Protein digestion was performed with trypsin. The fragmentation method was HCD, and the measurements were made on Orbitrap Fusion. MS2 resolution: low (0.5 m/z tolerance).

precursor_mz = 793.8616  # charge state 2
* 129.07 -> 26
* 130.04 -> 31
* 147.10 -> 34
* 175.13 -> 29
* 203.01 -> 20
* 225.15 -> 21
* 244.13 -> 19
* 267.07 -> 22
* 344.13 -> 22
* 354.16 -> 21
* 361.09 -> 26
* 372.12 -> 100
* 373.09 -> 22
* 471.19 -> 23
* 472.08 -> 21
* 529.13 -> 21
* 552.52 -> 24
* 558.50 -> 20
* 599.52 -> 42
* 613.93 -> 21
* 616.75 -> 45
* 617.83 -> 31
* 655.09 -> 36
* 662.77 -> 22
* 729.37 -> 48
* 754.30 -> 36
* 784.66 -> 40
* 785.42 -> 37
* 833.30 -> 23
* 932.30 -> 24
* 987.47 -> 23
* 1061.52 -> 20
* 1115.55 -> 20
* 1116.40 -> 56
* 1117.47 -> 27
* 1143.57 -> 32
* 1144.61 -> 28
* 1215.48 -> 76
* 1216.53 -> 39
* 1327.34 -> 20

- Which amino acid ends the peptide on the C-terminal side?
  Glutamate [E].

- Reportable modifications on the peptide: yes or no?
  No modifications to list.

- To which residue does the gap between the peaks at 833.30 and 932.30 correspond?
  The residue matching the gap of 99.00 is valine (V), residue mass 99.07.

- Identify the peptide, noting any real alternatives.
  TTGEHEVSFQVHSE
Confidence: 99%

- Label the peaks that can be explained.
  372.12 [y3] | 1215.48 [b11] | 1116.40 [b10] | 784.66 [prec-H2O^2+] | 1216.53 [b11 13C] | 655.09 [b6] | 754.30 [b7] | 175.13 [a2] | 1117.47 [b10 13C] | 361.09 [a4] | 932.30 [y8] | 471.19 [y4] | 833.30 [y7] | 373.09 [y3 13C] | 354.16 [y3-H2O] | 203.01 [b2] | 1061.52 [y9]

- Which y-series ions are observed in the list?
  y3, y4, y7, y8 and y9.